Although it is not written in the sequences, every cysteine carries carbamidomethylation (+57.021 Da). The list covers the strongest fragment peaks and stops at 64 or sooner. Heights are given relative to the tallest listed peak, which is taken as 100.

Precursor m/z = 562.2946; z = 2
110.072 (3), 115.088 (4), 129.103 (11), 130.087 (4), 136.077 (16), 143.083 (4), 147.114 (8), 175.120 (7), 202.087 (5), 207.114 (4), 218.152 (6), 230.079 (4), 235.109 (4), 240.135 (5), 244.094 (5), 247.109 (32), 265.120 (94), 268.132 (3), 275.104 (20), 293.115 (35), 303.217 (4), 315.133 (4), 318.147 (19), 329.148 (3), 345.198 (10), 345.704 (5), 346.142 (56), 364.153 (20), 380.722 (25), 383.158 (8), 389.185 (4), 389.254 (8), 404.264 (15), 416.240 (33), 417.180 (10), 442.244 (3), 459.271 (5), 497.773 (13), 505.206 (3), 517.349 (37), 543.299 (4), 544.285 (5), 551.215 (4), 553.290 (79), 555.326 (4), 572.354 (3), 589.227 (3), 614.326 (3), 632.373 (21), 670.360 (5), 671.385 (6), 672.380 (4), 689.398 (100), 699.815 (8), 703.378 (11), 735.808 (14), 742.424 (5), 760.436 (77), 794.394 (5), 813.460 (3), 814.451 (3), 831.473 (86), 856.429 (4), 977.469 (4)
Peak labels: y6 = 689.40 | a2 = 265.12 | y8 = 831.47 | precursor-H2O++ = 553.29 | y7 = 760.44 | b3-H2O = 346.14 | y4 = 517.35 | b2 = 293.12 | y8++ = 416.24 | y7++ = 380.72 | y5 = 632.37 | b2-H2O = 275.10 | b3 = 364.15 | immonium Y = 136.08 | y3 = 404.26 | y9++ = 497.77 | y1-H2O = 129.10 | b4-H2O = 417.18 | y1 = 147.11 | y6-H2O = 671.39 | internal AGD = 244.09 | y7-H2O = 742.42 | y1-NH3 = 130.09 | b9 = 977.47 | internal AA = 143.08 | y2 = 303.22 | internal AAGD = 315.13 | internal YA-CO = 207.11 | internal AA-CO = 115.09 | internal YA = 235.11 | b6-H2O = 589.23 | y8-H2O = 813.46 | y8-NH3 = 814.45
Shortlist:
1. EYAAGDITRK 0.99
Formula: C48H78N14O17
Calculated monoisotopic mass: 1122.5669 Da
Precursor error: +6.9 ppm
Backbone bonds with an ion: 9 of 9
Species: Homo sapiens
Order not fixed by the main ion series: none

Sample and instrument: The specimen is from Homo sapiens. Ion dissociation was performed by HCD.